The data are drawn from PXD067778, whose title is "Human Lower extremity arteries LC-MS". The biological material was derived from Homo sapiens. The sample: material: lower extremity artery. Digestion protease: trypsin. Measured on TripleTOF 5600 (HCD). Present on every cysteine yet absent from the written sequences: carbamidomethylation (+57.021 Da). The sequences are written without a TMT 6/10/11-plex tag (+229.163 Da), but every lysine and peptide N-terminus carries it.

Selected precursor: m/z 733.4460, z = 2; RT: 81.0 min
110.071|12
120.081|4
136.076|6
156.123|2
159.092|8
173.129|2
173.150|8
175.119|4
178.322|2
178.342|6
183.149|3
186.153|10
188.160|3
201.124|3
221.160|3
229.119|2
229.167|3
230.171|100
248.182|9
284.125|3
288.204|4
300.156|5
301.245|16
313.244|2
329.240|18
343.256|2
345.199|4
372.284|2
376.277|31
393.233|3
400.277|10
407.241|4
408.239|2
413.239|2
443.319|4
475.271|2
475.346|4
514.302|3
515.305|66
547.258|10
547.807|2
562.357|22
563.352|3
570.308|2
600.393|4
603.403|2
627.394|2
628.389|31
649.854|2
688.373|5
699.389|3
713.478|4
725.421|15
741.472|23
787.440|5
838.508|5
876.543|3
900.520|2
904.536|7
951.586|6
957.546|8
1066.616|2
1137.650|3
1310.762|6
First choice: VADLLYWK (0.99)
Mods: only the fixed ones; Calculated mass: 1464.8746 Da; Precursor mass error: +1.9 ppm; Bond coverage: 7 of 7; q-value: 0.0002; Source protein: Reticulon-2 (RTN2, O75298); Measured neutral mass: 1464.877 Da; Order not shown by the fragments: none
Ion assignments: 136.076 = Y immonium, 159.092 = W immonium, 201.124 = internal DL-CO, 229.119 = internal DL, 230.171 = tag ion, 300.156 = internal ADL, 301.245 = a1, 329.240 = b1, 372.284 = a2, 376.277 = y1, 400.277 = b2, 413.239 = internal ADLL, 515.305 = b3, 562.357 = y2, 600.393 = a4, 628.389 = b4, 713.478 = a5, 725.421 = y3, 741.472 = b5, 838.508 = y4, 876.543 = a6, 904.536 = b6, 951.586 = y5, 1066.616 = y6, 1137.650 = y7